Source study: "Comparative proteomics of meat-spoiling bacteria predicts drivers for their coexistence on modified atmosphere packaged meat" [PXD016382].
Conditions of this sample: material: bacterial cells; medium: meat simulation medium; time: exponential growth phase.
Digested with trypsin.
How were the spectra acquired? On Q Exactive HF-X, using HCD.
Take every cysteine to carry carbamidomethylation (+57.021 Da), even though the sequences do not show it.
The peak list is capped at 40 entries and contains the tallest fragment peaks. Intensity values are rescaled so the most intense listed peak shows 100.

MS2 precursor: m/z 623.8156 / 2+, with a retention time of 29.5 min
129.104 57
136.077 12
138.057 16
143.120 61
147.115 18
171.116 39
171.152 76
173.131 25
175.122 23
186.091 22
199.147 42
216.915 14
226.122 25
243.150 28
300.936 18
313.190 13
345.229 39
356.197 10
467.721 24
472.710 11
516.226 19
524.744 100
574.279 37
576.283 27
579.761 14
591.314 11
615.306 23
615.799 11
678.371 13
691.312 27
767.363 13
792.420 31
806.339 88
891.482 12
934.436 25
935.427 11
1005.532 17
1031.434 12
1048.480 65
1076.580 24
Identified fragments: y1+ (175.122), y5+ (576.283), y6+ (691.312), y7+ (806.339), y8+ (934.436), y8++ (467.721), y9+ (1048.480), y9++ (524.744), y10++ (574.279), b2+ (199.147), b3+ (313.190), y9-NH3++ (516.226), a2+ (171.152), p-NH3++ (615.306), int. NA (186.091), int. NK (243.150)
Rank 1: VVNKDDNASER
Est. probability: 0.99
Modified residues: none; Molecular formula: C49H83N17O21; Mass error: +17.4 ppm; Matched intensity: 55%; Bonds covered: 7 of 10; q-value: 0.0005